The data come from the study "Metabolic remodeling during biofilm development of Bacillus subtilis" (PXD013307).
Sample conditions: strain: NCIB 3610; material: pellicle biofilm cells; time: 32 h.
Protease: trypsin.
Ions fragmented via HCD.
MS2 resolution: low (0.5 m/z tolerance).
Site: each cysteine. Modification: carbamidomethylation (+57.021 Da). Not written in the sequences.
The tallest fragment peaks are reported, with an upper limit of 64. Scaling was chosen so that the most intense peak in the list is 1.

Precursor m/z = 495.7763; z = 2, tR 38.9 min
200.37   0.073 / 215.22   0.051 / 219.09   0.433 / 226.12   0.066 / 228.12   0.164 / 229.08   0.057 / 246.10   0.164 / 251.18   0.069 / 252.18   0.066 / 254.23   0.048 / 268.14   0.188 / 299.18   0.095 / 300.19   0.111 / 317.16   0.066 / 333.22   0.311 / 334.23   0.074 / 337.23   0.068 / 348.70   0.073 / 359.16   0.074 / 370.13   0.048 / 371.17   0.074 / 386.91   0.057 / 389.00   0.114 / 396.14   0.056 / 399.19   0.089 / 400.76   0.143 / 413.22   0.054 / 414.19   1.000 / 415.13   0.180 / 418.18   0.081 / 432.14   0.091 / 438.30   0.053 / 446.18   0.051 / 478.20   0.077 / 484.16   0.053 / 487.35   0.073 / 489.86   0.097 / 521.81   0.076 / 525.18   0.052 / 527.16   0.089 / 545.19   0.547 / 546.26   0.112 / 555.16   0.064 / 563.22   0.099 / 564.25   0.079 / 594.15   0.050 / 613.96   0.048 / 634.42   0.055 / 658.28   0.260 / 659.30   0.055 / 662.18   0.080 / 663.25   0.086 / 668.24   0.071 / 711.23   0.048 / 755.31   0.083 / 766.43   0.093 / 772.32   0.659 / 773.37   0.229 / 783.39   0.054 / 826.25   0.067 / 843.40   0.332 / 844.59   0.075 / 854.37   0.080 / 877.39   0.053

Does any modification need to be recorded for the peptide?
No reportable modification.

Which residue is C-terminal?
Residue: lysine (K).

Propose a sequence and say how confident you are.
1) FANIMPAVK (99%)

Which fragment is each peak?
219.09 = b2, 228.12 = y2-H2O, 246.10 = y2, 299.18 = y3-H2O, 300.19 = y3-NH3, 317.16 = y3, 333.22 = b3, 396.14 = y4-H2O, 414.19 = y4, 415.13 = y4 iso1, 418.18 = a4, 446.18 = b4, 545.19 = y5, 546.26 = y5 iso1, 658.28 = y6, 659.30 = y6 iso1, 755.31 = y7-NH3, 772.32 = y7, 773.37 = y7 iso1, 843.40 = y8, 844.59 = y8 iso1